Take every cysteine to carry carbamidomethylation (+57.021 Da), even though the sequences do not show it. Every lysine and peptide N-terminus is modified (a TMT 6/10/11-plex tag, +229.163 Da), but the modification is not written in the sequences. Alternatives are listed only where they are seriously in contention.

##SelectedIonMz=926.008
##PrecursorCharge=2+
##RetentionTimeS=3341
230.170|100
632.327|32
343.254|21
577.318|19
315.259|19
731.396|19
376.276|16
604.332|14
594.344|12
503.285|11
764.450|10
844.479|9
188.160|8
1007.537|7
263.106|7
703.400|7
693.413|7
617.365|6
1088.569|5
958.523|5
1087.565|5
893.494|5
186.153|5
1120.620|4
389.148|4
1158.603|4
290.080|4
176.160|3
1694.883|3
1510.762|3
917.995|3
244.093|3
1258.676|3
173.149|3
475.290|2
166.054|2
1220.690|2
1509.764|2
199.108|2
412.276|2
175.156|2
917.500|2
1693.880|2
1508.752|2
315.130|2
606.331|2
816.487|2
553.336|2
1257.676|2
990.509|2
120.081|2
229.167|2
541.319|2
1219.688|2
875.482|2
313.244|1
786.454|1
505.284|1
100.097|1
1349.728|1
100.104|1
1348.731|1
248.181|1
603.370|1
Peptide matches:
* ICEVINEAVW(+31.99)K [very likely, 90%]
Modifications: dioxidation on W10
Molecular formula: C77[13C]8H137N17[15N]2O24S
Calculated monoisotopic mass: 1850.0014 Da
Share of listed intensity explained: 85%
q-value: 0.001
Protein match: Tripeptidyl-peptidase 2 (Tpp2, Q64514)
Neutral mass: 1850.001 Da
Ion assignments: 230.17 is intact tag, 244.09 is internal NE, 290.08 is internal CE, 315.13 is internal NEA, 315.26 is a1+, 343.25 is b1+, 376.28 is y1+, 389.15 is internal CEV, 475.29 is a2+, 503.29 is b2+, 577.32 is y2-NH3+, 594.34 is y2+, 604.33 is a3+, 632.33 is b3+, 693.41 is y3+, 703.40 is a4+, 731.40 is b4+, 764.45 is y4+, 816.49 is a5+, 844.48 is b5+, 875.48 is y5-H2O+, 893.49 is y5+, 917.50 is p-NH3++, 918.00 is p-NH3++ M+1, 958.52 is b6+, 990.51 is y6-NH3+, 1007.54 is y6+, 1087.57 is b7+, 1088.57 is b7+ M+1, 1120.62 is y7+, 1158.60 is b8+, 1219.69 is y8+, 1220.69 is y8+ M+1, 1257.68 is b9+, 1258.68 is b9+ M+1, 1348.73 is y9+, 1349.73 is y9+ M+1, 1508.75 is y10+, 1509.76 is y10+ M+1, 1510.76 is y10+ M+2

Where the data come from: The sample analysed here came from Mus musculus. Sample details: strain: C57BL/6 background; material: tibialis anterior muscle; health: mixed: healthy and Duchenne muscular dystrophy models; multiplexed genotypes: wild type, mdx, mdx52 (3 mice each); fraction: IEF fraction 53. Digestion protease: trypsin. Fragment spectra were generated by HCD and measured on Q Exactive.